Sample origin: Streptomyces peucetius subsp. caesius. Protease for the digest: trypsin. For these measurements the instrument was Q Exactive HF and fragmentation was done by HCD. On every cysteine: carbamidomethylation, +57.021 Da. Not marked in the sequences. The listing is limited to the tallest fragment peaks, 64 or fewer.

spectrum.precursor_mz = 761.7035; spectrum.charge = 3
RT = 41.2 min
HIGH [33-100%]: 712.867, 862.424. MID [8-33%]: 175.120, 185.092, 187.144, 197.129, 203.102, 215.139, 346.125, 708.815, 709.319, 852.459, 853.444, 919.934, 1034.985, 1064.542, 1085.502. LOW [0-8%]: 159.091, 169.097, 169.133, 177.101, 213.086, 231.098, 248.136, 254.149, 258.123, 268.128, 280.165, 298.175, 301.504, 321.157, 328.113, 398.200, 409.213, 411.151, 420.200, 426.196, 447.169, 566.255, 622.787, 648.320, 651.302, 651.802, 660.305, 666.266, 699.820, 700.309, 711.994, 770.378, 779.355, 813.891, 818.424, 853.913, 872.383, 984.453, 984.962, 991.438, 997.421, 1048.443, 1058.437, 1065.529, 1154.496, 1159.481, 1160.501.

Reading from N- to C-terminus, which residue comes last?
Residue: arginine (R).

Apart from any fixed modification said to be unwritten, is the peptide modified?
Yes. To be listed: deamidation on N8.

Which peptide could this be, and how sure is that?
* ITTEDPSN[+0.9840]GFRPDTGTIAAYR [99%]

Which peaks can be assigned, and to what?
175.12 y1 | 185.09 int PS | 187.14 a2 | 197.13 b2-H2O | 203.10 int TT | 213.09 int DP | 215.14 b2 | 231.10 int TE | 298.18 b3-H2O | 321.16 y2-NH3 | 328.11 int TED-H2O | 346.13 int TED | 409.21 y3 | 447.17 int TTED | 660.31 int PSN[+0.9840]GFR | 712.87 y13++ | 770.38 y14++ | 813.89 y15++ | 852.46 y8 | 853.91 y16-NH3++ | 862.42 y16++ | 919.93 y17++ | 984.45 y18++ | 984.96 y18++ 13C | 1034.99 y19++ | 1064.54 y10 | 1085.50 y20++

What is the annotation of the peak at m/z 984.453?
The peak at m/z 984.453 is y18++: the last 18 residues (EDPSNGFRPDTGTIAAYR), charge 2+.

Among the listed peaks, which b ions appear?
b2.

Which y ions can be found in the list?
y1, y3, y8, y10, y13, y14, y15, y16, y17, y18, y19 and y20.

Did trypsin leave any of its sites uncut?
Missed cleavages: none.